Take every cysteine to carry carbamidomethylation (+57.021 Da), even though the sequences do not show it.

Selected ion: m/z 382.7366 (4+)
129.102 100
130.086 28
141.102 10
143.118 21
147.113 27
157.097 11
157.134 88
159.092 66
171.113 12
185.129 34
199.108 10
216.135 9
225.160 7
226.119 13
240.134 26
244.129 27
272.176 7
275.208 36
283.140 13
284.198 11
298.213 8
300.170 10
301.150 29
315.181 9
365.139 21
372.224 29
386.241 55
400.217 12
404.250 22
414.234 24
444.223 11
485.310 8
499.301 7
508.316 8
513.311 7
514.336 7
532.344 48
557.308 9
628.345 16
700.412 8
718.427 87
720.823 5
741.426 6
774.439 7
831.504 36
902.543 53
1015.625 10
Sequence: VSGVGLLALWKEKK (secure, 99%)
Elemental formula: C72H122N18O18; Precursor mass error: -0.8 ppm; Explained intensity: 86%; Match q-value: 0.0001; Order not fixed by the main ion series: V1-G3, V4-G5
Fragment annotation: 129.102 y1-H2O | 157.134 int. LA-CO | 718.427 y5 | 159.092 imm. W | 386.241 y3-H2O | 902.543 y7 | 532.344 y4 | 275.208 y2 | 831.504 y6 | 185.129 int. LA | 301.150 int. SGVG | 372.224 a5 | 130.086 y1-NH3 | 147.113 y1 | 244.129 b3 | 404.250 y3 | 143.118 int. GL-CO | 226.119 b3-H2O | 171.113 int. GL | 400.217 b5 | 444.223 int. WKE | 284.198 int. GLL | 157.097 int. GV | 300.170 int. LW | 1015.625 y8 | 315.181 int. WK | 216.135 a3 | 557.308 int. LWKE | 700.412 y5-H2O | 298.213 int. LLA | 508.316 y8^2 | 499.301 int. ALWK | 272.176 int. LW-CO | 514.336 y4-H2O

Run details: The specimen is from Verticillium dahliae JR2. Protease for the digest: trypsin. The instrument was Q Exactive HF. The software merged each recognised isotope cluster into one peak at charge 1.